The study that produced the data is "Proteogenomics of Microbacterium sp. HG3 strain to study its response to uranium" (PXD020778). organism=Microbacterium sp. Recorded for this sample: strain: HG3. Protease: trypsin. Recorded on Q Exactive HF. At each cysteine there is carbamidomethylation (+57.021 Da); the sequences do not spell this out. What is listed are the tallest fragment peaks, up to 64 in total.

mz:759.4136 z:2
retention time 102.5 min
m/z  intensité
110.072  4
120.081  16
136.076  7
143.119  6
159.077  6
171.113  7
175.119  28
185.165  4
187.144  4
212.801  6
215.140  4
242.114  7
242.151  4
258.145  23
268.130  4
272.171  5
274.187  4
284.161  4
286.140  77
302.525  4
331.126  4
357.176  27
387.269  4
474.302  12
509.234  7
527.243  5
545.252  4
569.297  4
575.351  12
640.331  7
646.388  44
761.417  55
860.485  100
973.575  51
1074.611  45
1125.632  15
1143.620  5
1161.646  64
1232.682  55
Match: DGIASTIVDATSLVR, very high
Formula: C64H112N18O24; Intensity explained: 88%; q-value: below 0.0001; Measured neutral mass: 1516.813 Da; Residues the ladder does not order: D1-I3
Interpreted peaks: 175.119 (y1), 274.187 (y2), 387.269 (y3), 474.302 (y4), 575.351 (y5), 646.388 (y6), 761.417 (y7), 860.485 (y8), 973.575 (y9), 1074.611 (y10), 1161.646 (y11), 1232.682 (y12), 286.140 (b3), 357.176 (b4), 545.252 (b6), 268.130 (b3-H2O), 527.243 (b6-H2O), 640.331 (b7-H2O), 258.145 (a3), 143.119 (int. GI-CO), 159.077 (int. AS), 171.113 (int. GI), 187.144 (int. TI-CO), 215.140 (int. TI), 242.151 (int. GIA)